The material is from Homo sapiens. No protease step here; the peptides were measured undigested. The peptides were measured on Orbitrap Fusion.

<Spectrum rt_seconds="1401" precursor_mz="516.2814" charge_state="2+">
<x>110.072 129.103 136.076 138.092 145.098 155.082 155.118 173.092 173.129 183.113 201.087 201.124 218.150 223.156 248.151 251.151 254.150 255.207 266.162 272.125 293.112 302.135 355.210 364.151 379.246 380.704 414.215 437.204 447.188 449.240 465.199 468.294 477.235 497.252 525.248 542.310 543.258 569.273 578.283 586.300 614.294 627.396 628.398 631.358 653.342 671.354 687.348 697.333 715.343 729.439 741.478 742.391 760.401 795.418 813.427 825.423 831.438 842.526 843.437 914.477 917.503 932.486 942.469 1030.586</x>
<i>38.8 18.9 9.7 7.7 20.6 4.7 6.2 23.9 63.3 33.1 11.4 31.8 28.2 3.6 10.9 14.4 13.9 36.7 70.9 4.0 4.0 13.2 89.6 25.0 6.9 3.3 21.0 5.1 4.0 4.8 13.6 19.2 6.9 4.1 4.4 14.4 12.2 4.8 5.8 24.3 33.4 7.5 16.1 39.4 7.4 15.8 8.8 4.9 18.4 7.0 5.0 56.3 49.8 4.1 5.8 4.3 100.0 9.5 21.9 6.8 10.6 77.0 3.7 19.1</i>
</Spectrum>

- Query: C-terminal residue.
  Residue: alanine (A).

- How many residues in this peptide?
  9 residues.

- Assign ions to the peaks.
  * 110.072 = immonium H
* 136.076 = immonium Y
* 145.098 = internal TA-CO
* 155.082 = internal TA-H2O
* 173.092 = internal TA
* 173.129 = a2
* 183.113 = b2-H2O
* 201.087 = internal AE
* 201.124 = b2
* 218.150 = y2
* 223.156 = internal IH-CO
* 251.151 = internal IH
* 254.150 = b3-H2O
* 266.162 = internal HK
* 293.112 = internal EY
* 302.135 = internal TAE
* 355.210 = y3
* 364.151 = internal AEY
* 379.246 = internal IHK
* 380.704 = y6++
* 414.215 = internal YIH
* 465.199 = internal TAEY
* 468.294 = y4
* 477.235 = internal AEYI
* 542.310 = internal YIHK
* 543.258 = internal EYIH
* 631.358 = y5
* 742.391 = y6-H2O
* 760.401 = y6
* 813.427 = y7-H2O
* 831.438 = y7
* 914.477 = y8-H2O
* 932.486 = y8

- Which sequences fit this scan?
  VTAEYIHKA [very high, 99%]

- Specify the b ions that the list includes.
  b2.

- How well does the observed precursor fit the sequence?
  Theory gives m/z 516.2796; the error is then +3.4 ppm.